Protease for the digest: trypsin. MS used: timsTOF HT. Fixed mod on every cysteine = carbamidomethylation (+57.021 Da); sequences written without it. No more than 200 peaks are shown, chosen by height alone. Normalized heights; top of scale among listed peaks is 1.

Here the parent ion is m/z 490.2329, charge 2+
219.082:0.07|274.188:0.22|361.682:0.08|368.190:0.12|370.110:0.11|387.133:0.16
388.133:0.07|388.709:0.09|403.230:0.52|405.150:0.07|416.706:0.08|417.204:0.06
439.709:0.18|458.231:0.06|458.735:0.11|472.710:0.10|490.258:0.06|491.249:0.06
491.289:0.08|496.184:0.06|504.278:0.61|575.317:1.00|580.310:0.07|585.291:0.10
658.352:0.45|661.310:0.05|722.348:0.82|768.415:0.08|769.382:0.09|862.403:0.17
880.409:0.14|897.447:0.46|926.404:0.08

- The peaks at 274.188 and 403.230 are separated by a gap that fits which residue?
  Spacing 129.042 -> glutamate (E), residue mass 129.043.

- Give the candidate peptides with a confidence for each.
  EQM(+15.99)ATEVR (0.99)

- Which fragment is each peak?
  219.082: int M(+15.99)A, 274.188: y2, 361.682: y6^2, 387.133: b3-H2O, 388.133: b3-H2O isotope, 403.230: y3, 405.150: b3, 416.706: y7-H2O^2, 417.204: y7-H2O^2 isotope, 458.231: p-CH4SO^2, 504.278: y4, 575.317: y5, 658.352: y6-CH4SO, 722.348: y6

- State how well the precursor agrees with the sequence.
  Referenced to the computed m/z of 490.2293, the error is +7.3 ppm.

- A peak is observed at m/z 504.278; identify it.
  Ion: y4. m/z: 504.278. Corresponds to the last 4 residues (TEVR), charge 1+.

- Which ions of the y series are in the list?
  y2, y3, y4, y5 and y6.

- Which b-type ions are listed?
  b3.